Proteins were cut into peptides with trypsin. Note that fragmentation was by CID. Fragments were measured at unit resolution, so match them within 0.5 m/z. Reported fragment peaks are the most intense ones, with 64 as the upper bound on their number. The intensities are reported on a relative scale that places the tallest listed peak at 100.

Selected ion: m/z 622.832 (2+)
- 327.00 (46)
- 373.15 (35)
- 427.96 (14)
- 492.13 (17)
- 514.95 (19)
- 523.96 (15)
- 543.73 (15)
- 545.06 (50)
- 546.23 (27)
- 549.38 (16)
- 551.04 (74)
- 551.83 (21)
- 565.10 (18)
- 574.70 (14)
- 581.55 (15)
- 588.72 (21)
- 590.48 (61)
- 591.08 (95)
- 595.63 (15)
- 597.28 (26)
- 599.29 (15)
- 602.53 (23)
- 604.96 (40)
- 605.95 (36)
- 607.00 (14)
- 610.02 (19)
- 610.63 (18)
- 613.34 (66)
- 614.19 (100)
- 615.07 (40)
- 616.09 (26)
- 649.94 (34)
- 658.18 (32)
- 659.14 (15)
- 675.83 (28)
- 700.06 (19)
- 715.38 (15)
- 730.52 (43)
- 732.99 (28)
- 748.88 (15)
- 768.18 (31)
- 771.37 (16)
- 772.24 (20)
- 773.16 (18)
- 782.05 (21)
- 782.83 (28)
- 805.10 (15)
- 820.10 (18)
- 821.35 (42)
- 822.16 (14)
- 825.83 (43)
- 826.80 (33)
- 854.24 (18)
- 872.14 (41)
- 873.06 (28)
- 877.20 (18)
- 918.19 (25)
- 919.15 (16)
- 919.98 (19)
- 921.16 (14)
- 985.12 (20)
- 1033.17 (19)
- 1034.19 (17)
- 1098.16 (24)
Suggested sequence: PGGDM[Oxidation]ILGDLLK
Probability correct: 0.99
Could also be: none found
Molecular formula: C54H93N13O18S; Share of listed intensity explained: 26%; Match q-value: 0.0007; Measured neutral mass: 1243.649 Da; Residues the ladder does not order: P1-G3, G8-D9
Fragment ions: 327.00 -> b4, 373.15 -> y3, 545.06 -> y5, 613.34 -> prec-H2O++, 658.18 -> y6, 659.14 -> y6 M+1, 700.06 -> b7, 771.37 -> y7, 854.24 -> b9-H2O, 872.14 -> b9, 873.06 -> b9 M+1, 918.19 -> y8, 919.15 -> y8 M+1, 985.12 -> b10, 1033.17 -> y9, 1098.16 -> b11